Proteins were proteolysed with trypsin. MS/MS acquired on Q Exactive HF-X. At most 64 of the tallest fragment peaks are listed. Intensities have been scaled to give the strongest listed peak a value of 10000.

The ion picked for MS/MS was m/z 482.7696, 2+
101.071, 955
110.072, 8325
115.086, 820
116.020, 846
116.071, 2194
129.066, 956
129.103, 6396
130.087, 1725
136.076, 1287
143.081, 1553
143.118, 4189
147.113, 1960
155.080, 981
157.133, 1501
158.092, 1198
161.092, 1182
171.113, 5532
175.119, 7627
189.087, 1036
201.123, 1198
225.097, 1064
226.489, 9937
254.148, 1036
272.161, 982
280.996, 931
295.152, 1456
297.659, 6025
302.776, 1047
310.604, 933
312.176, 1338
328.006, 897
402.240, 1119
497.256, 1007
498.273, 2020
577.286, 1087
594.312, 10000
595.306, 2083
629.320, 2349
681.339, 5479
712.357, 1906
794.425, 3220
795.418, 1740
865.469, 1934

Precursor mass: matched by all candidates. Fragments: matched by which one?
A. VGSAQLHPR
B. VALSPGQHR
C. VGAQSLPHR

Answer: B
Matched b and y ions by option: 2 for A, 9 for B and 3 for C.

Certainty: 99%
Annotated peaks: 175.119 = y1, 312.176 = y2, 497.256 = y4, 594.312 = y5, 297.659 = y5²⁺, 681.339 = y6, 794.425 = y7, 865.469 = y8, 171.113 = b2, 158.092 = y1-NH3, 295.152 = y2-NH3, 577.286 = y5-NH3, 143.118 = a2, 155.080 = int. PG, 201.123 = int. LS, 254.148 = int. ALS-H2O, 272.161 = int. ALS, 101.071 = immonium Q, 110.072 = immonium H